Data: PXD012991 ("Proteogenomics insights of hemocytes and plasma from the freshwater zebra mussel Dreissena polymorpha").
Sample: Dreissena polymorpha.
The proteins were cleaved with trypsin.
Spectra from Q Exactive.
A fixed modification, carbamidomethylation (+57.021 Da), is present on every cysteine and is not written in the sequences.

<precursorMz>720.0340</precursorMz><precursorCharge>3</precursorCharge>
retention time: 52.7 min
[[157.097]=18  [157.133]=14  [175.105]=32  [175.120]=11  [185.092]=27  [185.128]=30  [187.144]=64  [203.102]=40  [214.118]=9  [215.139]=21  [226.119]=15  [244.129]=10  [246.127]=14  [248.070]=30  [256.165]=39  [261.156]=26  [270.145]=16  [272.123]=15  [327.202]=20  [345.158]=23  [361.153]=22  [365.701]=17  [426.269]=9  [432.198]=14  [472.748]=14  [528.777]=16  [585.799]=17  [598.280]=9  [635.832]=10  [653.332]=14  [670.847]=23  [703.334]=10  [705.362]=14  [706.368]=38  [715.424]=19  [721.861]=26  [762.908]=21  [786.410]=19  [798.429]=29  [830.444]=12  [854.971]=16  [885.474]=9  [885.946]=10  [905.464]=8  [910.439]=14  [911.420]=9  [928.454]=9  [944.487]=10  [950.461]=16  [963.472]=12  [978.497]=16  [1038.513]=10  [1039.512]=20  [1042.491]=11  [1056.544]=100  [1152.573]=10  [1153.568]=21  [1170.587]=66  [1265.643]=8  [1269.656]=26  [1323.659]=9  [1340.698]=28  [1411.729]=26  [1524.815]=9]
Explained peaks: 157.133 int(LA-CO), 175.105 a2, 185.092 b2-H2O, 185.128 int(LA), 203.102 b2, 214.118 int(VN), 244.129 y2-NH3, 248.070 int(SC), 256.165 int(ALA), 261.156 y2, 272.123 b3-H2O, 327.202 int(ALAA), 345.158 int(CLA), 361.153 int(SCL), 528.777 y9++, 585.799 y10++, 670.847 y12++, 706.368 y13++, 715.424 y6, 762.908 y14++, 798.429 y15++, 830.444 y7, 854.971 y16++, 978.497 y18++, 1039.512 y9-NH3, 1056.544 y9, 1152.573 y10-H2O, 1153.568 y10-NH3, 1170.587 y10, 1269.656 y11, 1323.659 y12-NH3, 1340.698 y12, 1411.729 y13, 1524.815 y14
Peptide call: TTSCLALAAVNPEDRNALNK
Match confidence: 99%
Alternative assignments: none close
Modified residues: only the fixed ones
Formula: C89H152N28O32S
Backbone bonds with an ion: 12 of 19
Protein's organism: Dreissena polymorpha
Measured neutral mass: 2157.080 Da
Order not fixed by the main ion series: S3-C4, P12-E13, R15-L18, N19-K20